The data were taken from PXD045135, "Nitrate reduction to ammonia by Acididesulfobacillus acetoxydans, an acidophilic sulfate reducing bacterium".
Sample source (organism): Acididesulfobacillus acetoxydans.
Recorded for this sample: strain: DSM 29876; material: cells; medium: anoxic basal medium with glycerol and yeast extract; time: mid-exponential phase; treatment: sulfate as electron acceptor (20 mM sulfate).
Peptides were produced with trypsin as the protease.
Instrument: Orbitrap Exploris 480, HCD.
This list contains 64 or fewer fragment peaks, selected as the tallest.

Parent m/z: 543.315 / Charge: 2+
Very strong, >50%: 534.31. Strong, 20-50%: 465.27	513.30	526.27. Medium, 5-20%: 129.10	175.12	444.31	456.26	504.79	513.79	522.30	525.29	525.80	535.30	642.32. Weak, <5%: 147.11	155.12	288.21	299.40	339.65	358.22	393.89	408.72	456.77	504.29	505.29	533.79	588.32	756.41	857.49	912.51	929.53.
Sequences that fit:
  RLEQDRLR 98%
PTMs: none
Elemental formula: C44H80N18O14
Monoisotopic mass: 1084.6101 Da
Intensity explained: 48%
From protein: Endonuclease MutS2 (mutS2, A0A8S0XAJ9)
Protein positions: 551-558
Precursor neutral mass: 1084.615 Da
Fragment assignments: 175.12 = y1; 288.21 = y2; 408.72 = y6++; 444.31 = y3; 456.26 = b7++; 465.27 = y7++; 534.31 = precursor-H2O++; 642.32 = b5; 929.53 = y7